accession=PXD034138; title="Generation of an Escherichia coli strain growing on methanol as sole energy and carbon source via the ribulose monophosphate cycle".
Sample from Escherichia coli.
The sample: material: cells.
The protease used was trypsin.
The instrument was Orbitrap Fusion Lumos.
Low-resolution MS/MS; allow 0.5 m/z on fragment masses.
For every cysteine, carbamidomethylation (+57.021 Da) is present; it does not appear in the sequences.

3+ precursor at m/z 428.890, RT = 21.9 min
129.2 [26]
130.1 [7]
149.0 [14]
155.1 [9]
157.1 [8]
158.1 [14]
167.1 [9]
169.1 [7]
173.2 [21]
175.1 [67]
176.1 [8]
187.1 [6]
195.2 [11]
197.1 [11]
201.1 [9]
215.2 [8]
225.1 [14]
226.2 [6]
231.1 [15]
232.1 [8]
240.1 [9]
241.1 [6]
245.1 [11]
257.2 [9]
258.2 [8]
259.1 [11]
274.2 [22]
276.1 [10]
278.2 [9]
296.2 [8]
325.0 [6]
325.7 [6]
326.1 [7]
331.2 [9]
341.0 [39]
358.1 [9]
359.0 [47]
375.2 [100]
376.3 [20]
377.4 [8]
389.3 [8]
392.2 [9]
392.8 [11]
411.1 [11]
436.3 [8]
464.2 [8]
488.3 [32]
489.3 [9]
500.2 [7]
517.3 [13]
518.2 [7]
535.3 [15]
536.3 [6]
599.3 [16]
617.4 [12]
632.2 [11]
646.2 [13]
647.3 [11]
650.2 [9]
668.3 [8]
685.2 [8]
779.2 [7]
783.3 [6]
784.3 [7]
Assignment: EKHSADEITVR
Confidence in the match: 99%
Modified residues: none; Calculated mass: 1283.6470 Da; Matched intensity: 39%; Protein match: FMN-dependent NADH:quinone oxidoreductase (azoR, Q8X9S9); Residues: 31-41; Organism: Escherichia coli; Neutral mass: 1283.648 Da
Annotated peaks: {"375.2": "y3", "175.1": "y1", "488.3": "y4", "274.2": "y2", "376.3": "y3 isotope", "535.3": "b5-H2O", "158.1": "y1-NH3", "617.4": "y5", "257.2": "y2-NH3", "240.1": "b2-H2O", "489.3": "y4 isotope", "668.3": "b6", "157.1": "y1-H2O", "464.2": "b4-H2O", "779.2": "b7-H2O", "325.7": "b6-H2O^2+"}